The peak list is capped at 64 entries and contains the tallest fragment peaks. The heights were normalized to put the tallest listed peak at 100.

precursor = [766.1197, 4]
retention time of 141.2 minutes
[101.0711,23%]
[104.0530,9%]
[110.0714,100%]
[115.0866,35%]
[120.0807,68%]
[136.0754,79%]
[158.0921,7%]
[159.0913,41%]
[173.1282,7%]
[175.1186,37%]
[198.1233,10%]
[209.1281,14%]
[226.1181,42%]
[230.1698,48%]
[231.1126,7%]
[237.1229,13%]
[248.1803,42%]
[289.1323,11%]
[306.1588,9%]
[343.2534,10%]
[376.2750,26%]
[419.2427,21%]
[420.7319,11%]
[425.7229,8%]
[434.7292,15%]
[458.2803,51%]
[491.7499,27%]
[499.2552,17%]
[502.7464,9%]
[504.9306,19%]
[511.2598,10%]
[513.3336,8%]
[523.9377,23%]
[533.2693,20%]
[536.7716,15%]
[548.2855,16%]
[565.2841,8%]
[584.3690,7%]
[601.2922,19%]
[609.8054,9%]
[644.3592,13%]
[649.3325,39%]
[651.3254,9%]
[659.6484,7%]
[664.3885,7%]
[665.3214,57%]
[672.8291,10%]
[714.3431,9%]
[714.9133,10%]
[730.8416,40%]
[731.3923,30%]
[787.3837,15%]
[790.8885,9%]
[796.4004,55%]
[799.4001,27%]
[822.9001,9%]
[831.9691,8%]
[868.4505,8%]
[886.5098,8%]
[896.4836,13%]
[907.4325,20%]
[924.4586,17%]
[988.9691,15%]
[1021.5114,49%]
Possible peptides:
#1 (tmt)-LDWSHNFTNM(ox)LGYTDPQFTELMR [very likely, 90%]
Precursor error: +6.0 ppm
Intensity explained: 63%
Cleavages seen: 16 of 22
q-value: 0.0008
Stretches of unproven order: T8-N9, M10-D15
Ions assigned: 101.07 Q immonium; 104.05 M immonium; 110.07 H immonium; 120.08 F immonium; 136.08 Y immonium; 158.09 y1-NH3; 159.09 W immonium; 175.12 y1; 198.12 int. PQ-CO; 226.12 int. PQ; 230.17 cleaved tag; 289.13 y2-NH3; 306.16 y2; 343.25 b1; 419.24 y3; 425.72 b5-H2O²⁺; 434.73 b5²⁺; 458.28 b2; 491.75 b6²⁺; 502.75 y8-NH3²⁺; 511.26 y8²⁺; 548.29 y4; 565.28 b7²⁺; 644.36 b3; 649.33 y5; 672.83 b9²⁺; 731.39 b4; 796.40 y6; 868.45 b5; 907.43 y7-NH3; 924.46 y7; 1021.51 y8

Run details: Sample: Mus musculus. Experimental condition: material: primary lung fibroblasts; tmt channels: control, hypoosmotic, hyperosmotic, low temperature, high temperature (duplicates) mixed in one run. Proteins were cut into peptides with trypsin. The spectra come from Q Exactive, and fragmentation was by HCD.